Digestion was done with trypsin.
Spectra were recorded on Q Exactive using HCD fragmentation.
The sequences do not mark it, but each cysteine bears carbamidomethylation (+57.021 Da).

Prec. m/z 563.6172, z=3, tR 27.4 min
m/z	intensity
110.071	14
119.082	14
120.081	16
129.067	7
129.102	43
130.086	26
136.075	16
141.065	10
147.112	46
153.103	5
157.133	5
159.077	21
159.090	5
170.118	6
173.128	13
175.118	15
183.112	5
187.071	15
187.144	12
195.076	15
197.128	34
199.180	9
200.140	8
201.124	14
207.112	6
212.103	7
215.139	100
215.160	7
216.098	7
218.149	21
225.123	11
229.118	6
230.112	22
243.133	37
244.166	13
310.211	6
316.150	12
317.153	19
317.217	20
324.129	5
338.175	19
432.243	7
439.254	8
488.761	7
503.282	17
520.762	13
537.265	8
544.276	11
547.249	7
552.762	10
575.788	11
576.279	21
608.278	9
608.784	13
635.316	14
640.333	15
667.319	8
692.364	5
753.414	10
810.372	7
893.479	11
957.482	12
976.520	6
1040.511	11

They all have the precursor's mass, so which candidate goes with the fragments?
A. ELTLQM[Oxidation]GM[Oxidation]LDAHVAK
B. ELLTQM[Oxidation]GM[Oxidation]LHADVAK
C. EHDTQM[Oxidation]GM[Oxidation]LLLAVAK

B. Tally of matched b and y ions: 8 for A, 11 for B and 3 for C.

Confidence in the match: 99%
Labelled peaks:
215.139 a_2
147.112 y_1
129.102 y_1-H2O
243.133 b_2
130.086 y_1-NH3
230.112 int(TQ)
218.149 y_2
159.077 int(AD-CO)
317.217 y_3
503.282 y_5
187.071 int(AD)
640.333 y_6
201.124 y_2-NH3
110.071 immonium H
635.316 y_12-CH4SO^2
520.762 y_10-CH4SO^2
957.482 y_9
893.479 y_9-CH4SO
225.123 b_2-H2O
1040.511 y_10-CH4SO
753.414 y_7
552.762 y_10^2
608.278 y_11-NH3^2
667.319 y_12^2
200.140 y_2-H2O
439.254 b_4-H2O
432.243 y_4
212.103 int(TQ-H2O)
324.129 int(HAD)